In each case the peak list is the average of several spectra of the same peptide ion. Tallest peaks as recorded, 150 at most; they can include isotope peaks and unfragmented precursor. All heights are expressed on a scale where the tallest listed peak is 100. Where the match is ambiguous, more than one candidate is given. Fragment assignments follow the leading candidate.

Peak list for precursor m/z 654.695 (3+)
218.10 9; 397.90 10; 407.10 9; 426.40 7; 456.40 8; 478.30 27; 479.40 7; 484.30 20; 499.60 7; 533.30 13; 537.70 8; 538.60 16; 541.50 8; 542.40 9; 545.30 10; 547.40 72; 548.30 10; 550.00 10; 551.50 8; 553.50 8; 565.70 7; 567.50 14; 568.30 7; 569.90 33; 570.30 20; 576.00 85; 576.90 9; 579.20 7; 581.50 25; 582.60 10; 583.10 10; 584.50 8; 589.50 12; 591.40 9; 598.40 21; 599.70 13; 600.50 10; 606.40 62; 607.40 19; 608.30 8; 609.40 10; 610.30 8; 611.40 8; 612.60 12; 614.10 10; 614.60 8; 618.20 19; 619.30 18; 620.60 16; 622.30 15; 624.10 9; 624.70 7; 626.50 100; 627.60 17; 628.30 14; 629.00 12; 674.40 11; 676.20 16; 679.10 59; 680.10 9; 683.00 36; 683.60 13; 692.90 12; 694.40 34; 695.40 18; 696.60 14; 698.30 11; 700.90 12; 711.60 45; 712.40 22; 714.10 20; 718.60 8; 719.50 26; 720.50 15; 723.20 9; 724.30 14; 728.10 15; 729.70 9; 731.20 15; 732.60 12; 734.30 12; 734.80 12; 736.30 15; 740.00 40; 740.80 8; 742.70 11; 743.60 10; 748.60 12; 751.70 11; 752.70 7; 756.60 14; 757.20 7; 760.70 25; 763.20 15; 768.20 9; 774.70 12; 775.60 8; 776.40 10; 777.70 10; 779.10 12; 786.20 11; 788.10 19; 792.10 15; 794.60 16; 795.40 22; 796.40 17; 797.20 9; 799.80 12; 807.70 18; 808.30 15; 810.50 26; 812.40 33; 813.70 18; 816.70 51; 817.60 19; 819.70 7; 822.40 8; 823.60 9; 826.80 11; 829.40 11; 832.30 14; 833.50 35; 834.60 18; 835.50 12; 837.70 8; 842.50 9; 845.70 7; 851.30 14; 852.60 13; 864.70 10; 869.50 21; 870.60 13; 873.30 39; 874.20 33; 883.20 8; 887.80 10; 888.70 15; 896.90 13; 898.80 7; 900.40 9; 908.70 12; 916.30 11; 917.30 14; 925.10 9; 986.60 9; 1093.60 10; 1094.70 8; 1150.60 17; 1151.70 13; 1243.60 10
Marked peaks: 218.10 = y2, 478.30 = y4, 606.40 = y5, 719.50 = y6, 833.50 = y7, 1093.60 = y9, 547.40 = y9^2, 1150.60 = y10, 576.00 = y10^2, 626.50 = y11^2, 683.00 = y12^2, 740.00 = y13^2, 925.10 = y17^2, 484.30 = b5, 598.40 = b6, 812.40 = b8, 869.50 = b9, 1243.60 = b12, 622.30 = b12^2, 679.10 = b13^2, 816.70 = b15^2, 873.30 = b16^2, 908.70 = b17^2, 694.40 = b7-NH3, 795.40 = b8-NH3, 426.40 = b9-H2O^2, 456.40 = a5, 479.40 = y4 M+1, 607.40 = y5 M+1, 695.40 = b7-NH3 M+1, 720.50 = y6 M+1, 834.60 = y7 M+1, 870.60 = b9 M+1, 1094.70 = y9 M+1, 1151.70 = y10 M+1
Likeliest peptide: IGEALNITGPYNIQFIAK - 0.99
Mods: none | Chemical formula: C91H144N22O26 | Calculated monoisotopic mass: 1961.0622 Da | Share of listed intensity explained: 41% | Cleavages seen: 13 of 17 | Protein: Multifunctional protein ura1 (ura1, Q09794) | Protein positions: 1270-1287 | Taxon: Schizosaccharomyces pombe | Residues whose order the peaks leave open: G2-L5, P10-Y11

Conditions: Source species: Schizosaccharomyces pombe. Precursor fragmentation: CID. Low-resolution MS/MS; allow 0.5 m/z on fragment masses.